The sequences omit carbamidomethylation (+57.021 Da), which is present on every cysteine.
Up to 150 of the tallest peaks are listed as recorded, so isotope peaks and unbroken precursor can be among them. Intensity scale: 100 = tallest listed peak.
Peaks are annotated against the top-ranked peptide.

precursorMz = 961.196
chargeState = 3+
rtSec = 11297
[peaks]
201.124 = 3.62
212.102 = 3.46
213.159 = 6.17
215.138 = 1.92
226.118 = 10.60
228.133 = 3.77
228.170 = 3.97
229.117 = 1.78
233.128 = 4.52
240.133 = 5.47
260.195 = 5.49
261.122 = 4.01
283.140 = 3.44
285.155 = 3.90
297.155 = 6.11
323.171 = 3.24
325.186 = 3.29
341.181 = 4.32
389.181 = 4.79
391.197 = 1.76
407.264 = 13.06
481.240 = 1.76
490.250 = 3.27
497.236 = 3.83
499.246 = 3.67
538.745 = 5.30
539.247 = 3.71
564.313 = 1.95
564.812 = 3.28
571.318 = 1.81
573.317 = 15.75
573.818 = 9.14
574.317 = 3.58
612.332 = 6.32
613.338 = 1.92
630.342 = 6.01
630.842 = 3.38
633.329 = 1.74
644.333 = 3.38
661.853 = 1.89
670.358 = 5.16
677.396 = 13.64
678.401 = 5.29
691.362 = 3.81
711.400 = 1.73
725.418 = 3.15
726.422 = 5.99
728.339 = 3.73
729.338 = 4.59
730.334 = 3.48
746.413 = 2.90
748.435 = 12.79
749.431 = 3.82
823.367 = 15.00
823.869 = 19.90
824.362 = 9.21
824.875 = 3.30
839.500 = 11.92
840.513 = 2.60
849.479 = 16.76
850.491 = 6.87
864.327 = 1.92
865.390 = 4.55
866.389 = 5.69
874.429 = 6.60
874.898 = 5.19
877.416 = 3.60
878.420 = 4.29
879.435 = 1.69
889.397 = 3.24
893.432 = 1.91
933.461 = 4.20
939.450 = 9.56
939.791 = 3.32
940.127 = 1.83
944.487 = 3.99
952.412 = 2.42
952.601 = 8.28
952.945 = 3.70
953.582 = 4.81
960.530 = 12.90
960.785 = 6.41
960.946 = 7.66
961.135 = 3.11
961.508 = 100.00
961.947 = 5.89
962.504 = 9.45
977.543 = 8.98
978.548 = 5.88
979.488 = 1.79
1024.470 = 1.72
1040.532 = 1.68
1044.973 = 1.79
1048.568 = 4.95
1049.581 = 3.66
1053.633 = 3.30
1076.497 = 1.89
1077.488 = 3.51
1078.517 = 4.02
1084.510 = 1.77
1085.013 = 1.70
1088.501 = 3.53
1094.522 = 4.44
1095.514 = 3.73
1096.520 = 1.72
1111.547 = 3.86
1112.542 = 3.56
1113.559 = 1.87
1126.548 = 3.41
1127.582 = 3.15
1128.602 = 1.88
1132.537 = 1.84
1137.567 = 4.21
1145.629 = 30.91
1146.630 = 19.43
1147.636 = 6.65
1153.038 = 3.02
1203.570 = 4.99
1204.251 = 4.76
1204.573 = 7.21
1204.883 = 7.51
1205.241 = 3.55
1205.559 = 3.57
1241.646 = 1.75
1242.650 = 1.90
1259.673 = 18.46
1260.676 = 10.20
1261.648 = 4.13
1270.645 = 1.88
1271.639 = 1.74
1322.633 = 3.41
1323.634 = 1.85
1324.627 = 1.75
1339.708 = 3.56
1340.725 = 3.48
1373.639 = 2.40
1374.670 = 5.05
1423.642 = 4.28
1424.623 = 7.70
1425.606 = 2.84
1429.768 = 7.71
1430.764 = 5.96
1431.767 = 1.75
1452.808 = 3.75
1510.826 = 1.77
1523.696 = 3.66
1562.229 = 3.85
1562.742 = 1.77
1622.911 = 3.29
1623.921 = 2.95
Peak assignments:
  260.195 y2
  407.264 y3
  677.396 y6
  748.435 y7
  849.479 y8
  977.543 y9
  1048.568 y10
  1145.629 y11
  573.317 y11 2+
  1259.673 y12
  630.342 y12 2+
  1429.768 y14
  228.170 b2
  726.422 b8
  839.500 b9
  1053.633 b11
  1339.708 b14
  670.358 b14 2+
  1452.808 b15
  1622.911 b17
  1128.602 y11-NH3
  564.313 y11-H2O 2+
  564.812 y11-NH3 2+
  1241.646 y12-H2O
  1242.650 y12-NH3
  633.329 b13-NH3 2+
  661.853 b14-NH3 2+
  746.413 b16-H2O 2+
  212.102 int(NP)
  215.138 int(IT)
  228.133 int(IN)
  240.133 int(PAA)
  283.140 int(NPA)
  285.155 int(GIN)
  297.155 int(PAQ)
  325.186 int(INP)
  341.181 int(PAAT)
  573.818 y11 2+ isotope
  574.317 y11 2+ 2nd isotope
  630.842 y12 2+ isotope
  678.401 y6 isotope
  978.548 y9 isotope
  1049.581 y10 isotope
  1146.630 y11 isotope
  1147.636 y11 2nd isotope
  1260.676 y12 isotope
  1430.764 y14 isotope
  1431.767 y14 2nd isotope
  1623.921 b17 isotope
Top candidate: KVPAATSAIITNDGIGINPAQTAGNVFLK
Confidence in the match: 99%
Mods: none
Molecular formula: C128H213N35O40
Calculated monoisotopic mass: 2880.5709 Da
Matched intensity: 38%
Bond coverage: 15 of 28
Species: Homo sapiens
Measured neutral mass: 2880.566 Da

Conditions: In terms of species, the sample is from Homo sapiens. Recorded for this sample: material: glioblastoma cell line cells. Fragmentation by HCD.